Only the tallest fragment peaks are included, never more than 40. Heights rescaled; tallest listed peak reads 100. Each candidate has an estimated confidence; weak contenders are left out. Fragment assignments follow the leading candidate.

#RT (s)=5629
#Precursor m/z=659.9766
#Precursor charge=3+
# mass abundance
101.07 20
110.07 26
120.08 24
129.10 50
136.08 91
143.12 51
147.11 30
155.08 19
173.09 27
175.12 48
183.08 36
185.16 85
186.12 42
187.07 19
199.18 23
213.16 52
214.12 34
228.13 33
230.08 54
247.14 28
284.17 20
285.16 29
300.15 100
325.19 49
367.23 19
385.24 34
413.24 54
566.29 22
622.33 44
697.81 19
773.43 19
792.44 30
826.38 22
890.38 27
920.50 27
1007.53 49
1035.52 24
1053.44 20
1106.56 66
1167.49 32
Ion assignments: [(147.11, "y1+"), (284.17, "y2+"), (890.38, "y7+"), (1053.44, "y8+"), (1167.49, "y9+"), (697.81, "y11++"), (129.10, "y1-H2O+"), (183.08, "b2-H2O+"), (566.29, "b6-H2O+"), (173.09, "a2+"), (285.16, "GIN internal"), (101.07, "imm. Q"), (110.07, "imm. H"), (136.08, "imm. Y")]
Top hit: EAGINVVQNYC(cam)AM(ox)VEHK, probability 0.90
PTMs: carbamidomethylation on C11 and oxidation on M13
Molecular formula: C83H132N24O28S2
Matched intensity: 30%
Bond coverage: 6 of 16
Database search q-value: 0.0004
Precursor neutral mass: 1976.908 Da
Residues the ladder does not order: E1-V6, V7-Q8, C11-E15

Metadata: Sample conditions: organism: microbial mat metagenome (Epsilon- and Gammaproteobacteria); material: filamentous microbial biofilm; setting: shallow-water marine gas vent, about 3 m depth; extract: total protein, Laemmli buffer and urea, in-gel trypsin digest; method: label-free nanoLC-MS/MS, C18, Q Exactive HF, data-dependent acquisition. Peptides were generated by digestion with trypsin.